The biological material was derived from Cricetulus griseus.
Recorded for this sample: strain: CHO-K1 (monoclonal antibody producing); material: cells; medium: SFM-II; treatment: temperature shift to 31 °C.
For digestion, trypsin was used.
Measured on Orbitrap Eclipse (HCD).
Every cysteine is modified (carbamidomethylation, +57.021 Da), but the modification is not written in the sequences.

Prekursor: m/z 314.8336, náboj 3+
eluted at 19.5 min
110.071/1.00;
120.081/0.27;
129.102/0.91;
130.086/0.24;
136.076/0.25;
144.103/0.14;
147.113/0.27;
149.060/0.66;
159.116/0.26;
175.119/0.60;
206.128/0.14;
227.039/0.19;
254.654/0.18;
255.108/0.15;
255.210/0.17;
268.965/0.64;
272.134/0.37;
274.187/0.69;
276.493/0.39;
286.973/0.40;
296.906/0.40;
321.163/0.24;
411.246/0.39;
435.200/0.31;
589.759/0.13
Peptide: DRYPHVR (confidence 99%)
PTMs: none; Precursor mass error: -4.4 ppm; Explained intensity: 48%; Bonds covered: 6 of 6; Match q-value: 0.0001; Precursor neutral mass: 941.479 Da
Interpreted peaks: immonium H = 110.071, y2 = 274.187, y1 = 175.119, y6^3 = 276.493, y3 = 411.246, b2 = 272.134, b3 = 435.200, immonium Y = 136.076, y4^2 = 254.654, b2-17 = 255.108, y3^2 = 206.128